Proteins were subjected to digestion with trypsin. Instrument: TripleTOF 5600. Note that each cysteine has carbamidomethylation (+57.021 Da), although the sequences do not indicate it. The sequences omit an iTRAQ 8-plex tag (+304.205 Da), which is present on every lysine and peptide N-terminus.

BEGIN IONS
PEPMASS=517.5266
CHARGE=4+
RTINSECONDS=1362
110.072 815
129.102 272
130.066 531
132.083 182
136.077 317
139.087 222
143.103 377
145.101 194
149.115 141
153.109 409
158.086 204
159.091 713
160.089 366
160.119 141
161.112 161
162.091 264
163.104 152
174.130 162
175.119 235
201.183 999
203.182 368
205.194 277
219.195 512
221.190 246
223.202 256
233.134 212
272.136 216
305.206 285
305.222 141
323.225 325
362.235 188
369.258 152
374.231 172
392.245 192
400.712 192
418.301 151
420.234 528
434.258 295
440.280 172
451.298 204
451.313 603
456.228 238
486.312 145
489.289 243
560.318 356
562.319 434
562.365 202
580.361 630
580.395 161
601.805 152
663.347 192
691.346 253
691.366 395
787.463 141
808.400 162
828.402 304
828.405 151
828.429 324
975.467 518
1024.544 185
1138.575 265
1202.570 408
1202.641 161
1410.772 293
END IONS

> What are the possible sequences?
EQEHM(ox)INWVEK
How sure: confident
Next best: -

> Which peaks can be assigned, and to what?
* 110.072 = immonium H
* 159.091 = immonium W
* 434.258 = b1
* 451.313 = y1
* 562.319 = b2
* 580.361 = y2
* 691.366 = b3
* 808.400 = y10-H2O^2
* 828.405 = b4
* 975.467 = b5
* 1024.544 = b6-CH4SO
* 1202.570 = b7

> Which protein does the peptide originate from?
ATP synthase subunit b (ATP5PB, A0ABI7Z181), residues 241 to 251.

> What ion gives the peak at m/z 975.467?
m/z: 975.467 | Ion: b5 | Description: the first 5 residues (EQEHM), charge 1+